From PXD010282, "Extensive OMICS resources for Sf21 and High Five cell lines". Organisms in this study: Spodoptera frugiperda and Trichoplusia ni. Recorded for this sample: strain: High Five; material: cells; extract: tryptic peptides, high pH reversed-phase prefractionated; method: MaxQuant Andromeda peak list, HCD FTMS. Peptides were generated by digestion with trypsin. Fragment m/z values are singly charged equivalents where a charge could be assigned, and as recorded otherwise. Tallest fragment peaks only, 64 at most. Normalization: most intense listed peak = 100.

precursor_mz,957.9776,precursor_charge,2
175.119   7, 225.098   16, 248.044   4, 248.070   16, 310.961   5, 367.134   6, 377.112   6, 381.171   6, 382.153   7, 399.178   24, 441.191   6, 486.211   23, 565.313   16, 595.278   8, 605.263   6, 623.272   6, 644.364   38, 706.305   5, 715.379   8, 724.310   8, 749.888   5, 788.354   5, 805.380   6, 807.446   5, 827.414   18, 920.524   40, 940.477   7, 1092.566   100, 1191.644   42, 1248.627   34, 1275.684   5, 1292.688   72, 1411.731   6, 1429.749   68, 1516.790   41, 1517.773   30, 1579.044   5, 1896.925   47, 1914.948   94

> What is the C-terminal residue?
Arginine, R.

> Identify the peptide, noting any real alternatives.
- FNHSHTVGDLLEYVQR: high

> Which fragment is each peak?
175.119 → y1
225.098 → int HS
381.171 → b3-H2O
382.153 → b3-NH3
399.178 → b3
486.211 → b4
565.313 → y4
595.278 → a5
605.263 → b5-H2O
623.272 → b5
706.305 → b6-H2O
715.379 → y12++
724.310 → b6
749.888 → y13-H2O++
805.380 → b7-H2O
807.446 → y6
827.414 → y14++
920.524 → y7
1092.566 → y9
1191.644 → y10
1292.688 → y11
1411.731 → y12-H2O
1429.749 → y12
1516.790 → y13
1914.948 → precursor

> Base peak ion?
m/z 1092.566: y9, the last 9 residues (GDLLEYVQR), charge 1+.

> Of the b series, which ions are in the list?
b3, b4, b5 and b6.